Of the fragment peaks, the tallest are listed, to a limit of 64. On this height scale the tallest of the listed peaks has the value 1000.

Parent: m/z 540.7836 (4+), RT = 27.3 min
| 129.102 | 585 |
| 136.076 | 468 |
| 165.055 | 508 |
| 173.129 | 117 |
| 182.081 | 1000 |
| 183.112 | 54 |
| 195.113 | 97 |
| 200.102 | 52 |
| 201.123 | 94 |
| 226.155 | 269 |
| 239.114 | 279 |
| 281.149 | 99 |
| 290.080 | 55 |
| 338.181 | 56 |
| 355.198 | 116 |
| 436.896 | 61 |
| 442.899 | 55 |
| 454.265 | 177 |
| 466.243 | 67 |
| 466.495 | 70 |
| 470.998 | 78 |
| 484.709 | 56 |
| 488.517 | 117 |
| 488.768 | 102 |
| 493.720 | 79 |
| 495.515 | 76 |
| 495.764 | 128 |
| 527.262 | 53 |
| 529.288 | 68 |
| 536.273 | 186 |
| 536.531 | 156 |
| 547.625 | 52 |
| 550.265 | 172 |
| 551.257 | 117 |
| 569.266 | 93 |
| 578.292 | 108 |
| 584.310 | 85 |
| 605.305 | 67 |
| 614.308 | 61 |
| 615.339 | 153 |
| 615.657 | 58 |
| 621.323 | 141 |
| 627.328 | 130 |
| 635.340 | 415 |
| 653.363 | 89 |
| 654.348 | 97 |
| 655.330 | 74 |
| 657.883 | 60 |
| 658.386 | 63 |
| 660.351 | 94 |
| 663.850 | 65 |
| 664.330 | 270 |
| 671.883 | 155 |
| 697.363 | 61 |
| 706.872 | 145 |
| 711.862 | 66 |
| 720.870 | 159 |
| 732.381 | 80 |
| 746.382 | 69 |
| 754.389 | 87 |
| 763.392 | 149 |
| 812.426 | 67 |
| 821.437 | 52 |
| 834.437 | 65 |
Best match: HTVSGSKC[Carbamidomethyl]EIKVAQPKEVY
Match confidence: almost certain, 99%
Calculated monoisotopic mass: 2159.1045 Da
Intensity explained: 55%
Protein match: Heterogeneous nuclear ribonucleoprotein A/B (HNRNPAB, Q99729)
Protein's organism: Homo sapiens
Neutral mass: 2159.105 Da
Order taken from the database: H1-T2, S4-S6, C8-E9, P15-K16
Peak identities: immonium Y at 136.076; TV-CO internal at 173.129; y1 at 182.081; TV-H2O internal at 183.112; AQ internal at 200.102; TV internal at 201.123; PK internal at 226.155; b2 at 239.114; y2 at 281.149; C[Carbamidomethyl]E internal at 290.080; b3 at 338.181; PKE internal at 355.198; b12^3 at 442.899; PKEV internal at 454.265; b9^2 at 493.720; parent-NH3^4 at 536.531; b10^2 at 550.265; b6-H2O at 551.257; b6 at 569.266; b16^3 at 584.310; b11-H2O^2 at 605.305; b11^2 at 614.308; b17^3 at 627.328; y5 at 635.340; b12-NH3^2 at 655.330; b18^3 at 660.351; b12^2 at 663.850; b7 at 697.363; y12^2 at 732.381; b14-H2O^2 at 754.389; y6 at 763.392; y7 at 834.437

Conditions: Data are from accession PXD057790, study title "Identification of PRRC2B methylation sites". Sampled organism(s): Homo sapiens. Sample conditions: strain: HEK 293T; extract: chymotrypsin digest. Proteolysis: chymotrypsin. The spectra come from Q Exactive, and fragmentation was by HCD.